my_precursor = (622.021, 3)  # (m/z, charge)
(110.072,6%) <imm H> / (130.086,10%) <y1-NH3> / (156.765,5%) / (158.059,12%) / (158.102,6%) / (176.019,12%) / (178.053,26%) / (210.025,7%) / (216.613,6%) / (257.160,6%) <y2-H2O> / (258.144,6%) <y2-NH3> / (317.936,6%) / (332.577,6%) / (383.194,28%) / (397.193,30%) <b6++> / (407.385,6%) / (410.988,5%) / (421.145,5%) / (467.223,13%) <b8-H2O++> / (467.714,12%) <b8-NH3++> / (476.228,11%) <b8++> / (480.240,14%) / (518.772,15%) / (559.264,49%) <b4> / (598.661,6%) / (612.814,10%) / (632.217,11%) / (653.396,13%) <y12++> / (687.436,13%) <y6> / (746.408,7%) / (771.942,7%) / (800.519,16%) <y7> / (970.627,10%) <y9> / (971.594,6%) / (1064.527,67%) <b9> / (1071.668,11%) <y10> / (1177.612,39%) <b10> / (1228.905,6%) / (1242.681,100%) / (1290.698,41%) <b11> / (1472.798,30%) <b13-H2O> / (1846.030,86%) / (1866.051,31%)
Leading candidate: C(cam)RIEPHTGLLLLSVQK - probable, 90%
Molecular formula: C82H142N24O23S; Theoretical neutral mass: 1863.0400 Da; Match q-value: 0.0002; Taxon: Homo sapiens; Neutral mass: 1863.041 Da

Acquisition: The sample is from Homo sapiens. Conditions of this sample: strain: HEK293; material: nuclear extract; extract: biotinylated RNA oligonucleotide pull-down. The peptides come from proteins digested with trypsin. Spectra were acquired on Q Exactive. Peaks come from MaxQuant's processed lists, in which most multiply charged fragments are given as 1+.